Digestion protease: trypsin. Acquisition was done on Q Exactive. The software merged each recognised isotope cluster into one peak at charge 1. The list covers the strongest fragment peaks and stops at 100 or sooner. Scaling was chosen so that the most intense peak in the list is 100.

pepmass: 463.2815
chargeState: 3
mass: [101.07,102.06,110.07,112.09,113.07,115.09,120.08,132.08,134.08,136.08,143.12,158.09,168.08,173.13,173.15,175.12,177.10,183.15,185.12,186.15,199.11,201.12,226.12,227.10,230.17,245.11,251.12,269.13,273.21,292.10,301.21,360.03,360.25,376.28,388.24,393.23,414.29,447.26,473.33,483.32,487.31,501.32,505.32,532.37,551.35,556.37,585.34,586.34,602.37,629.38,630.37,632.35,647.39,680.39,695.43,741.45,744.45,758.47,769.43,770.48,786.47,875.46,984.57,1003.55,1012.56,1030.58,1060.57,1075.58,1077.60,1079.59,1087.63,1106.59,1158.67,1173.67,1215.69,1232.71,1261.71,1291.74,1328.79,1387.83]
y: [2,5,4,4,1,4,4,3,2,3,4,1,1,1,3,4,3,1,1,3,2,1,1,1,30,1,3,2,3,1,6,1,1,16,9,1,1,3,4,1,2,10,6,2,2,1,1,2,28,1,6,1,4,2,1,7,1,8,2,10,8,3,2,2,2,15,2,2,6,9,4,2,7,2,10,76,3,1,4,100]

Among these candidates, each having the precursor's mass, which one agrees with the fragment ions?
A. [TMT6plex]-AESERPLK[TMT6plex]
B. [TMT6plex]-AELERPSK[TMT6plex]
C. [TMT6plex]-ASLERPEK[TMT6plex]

C = [TMT6plex]-ASLERPEK[TMT6plex]. Per candidate, the matched b and y ions number 4 for A, 4 for B and 11 for C.

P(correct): 0.99
Ions assigned: y1 376.28 | y2 505.32 | y3 602.37 | y4 758.47 | y7 1087.63 | b1 301.21 | b2 388.24 | b3 501.32 | b4 630.37 | b5 786.47 | b7 1012.56 | y2-H2O 487.31 | y4-NH3 741.45 | b3-H2O 483.32 | a1 273.21 | a2 360.25 | a3 473.33 | a7 984.57 | precursor 1387.83 | imm. E 102.06 | imm. R-NH3 112.09 | cleaved tag 230.17